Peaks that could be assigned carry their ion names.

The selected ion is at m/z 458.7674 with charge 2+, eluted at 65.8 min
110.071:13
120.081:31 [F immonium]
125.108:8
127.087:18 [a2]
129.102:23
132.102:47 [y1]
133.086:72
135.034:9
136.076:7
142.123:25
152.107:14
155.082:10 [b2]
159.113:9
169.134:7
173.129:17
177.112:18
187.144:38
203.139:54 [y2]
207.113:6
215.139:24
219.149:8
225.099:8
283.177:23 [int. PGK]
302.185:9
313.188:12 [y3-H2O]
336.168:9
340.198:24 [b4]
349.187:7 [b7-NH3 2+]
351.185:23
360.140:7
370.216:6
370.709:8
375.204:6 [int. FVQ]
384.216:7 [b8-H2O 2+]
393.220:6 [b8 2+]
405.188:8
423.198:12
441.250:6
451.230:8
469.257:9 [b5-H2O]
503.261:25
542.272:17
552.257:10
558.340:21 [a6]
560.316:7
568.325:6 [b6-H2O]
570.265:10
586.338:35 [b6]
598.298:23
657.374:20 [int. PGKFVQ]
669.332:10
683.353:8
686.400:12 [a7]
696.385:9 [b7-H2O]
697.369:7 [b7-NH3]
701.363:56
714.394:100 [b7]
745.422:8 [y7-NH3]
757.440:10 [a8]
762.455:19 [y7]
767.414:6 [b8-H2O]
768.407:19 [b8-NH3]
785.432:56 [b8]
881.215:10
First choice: GPGKFVQAL
Confidence: 99%
Calculated mass: 915.5178 Da
Matched intensity: 50%
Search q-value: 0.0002
Source protein: Butyrophilin-like protein 3 (BTNL3, Q6UXE8)
Location: 23-31
Species: Homo sapiens
Precursor neutral mass: 915.520 Da
Order not fixed by the main ion series: G1-P2, G3-K4, F5-V6

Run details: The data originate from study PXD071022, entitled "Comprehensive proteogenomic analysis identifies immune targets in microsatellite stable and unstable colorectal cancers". The material is from Homo sapiens. Experimental condition: material: primary tumor tissue (colon); clinical group: colorectal adenocarcinoma; extract: HLA class I peptides (W6/32 immunoprecipitation). Data were acquired on peptides that had not been treated with a protease. The mass spectrometer used for acquisition was Orbitrap Ascend.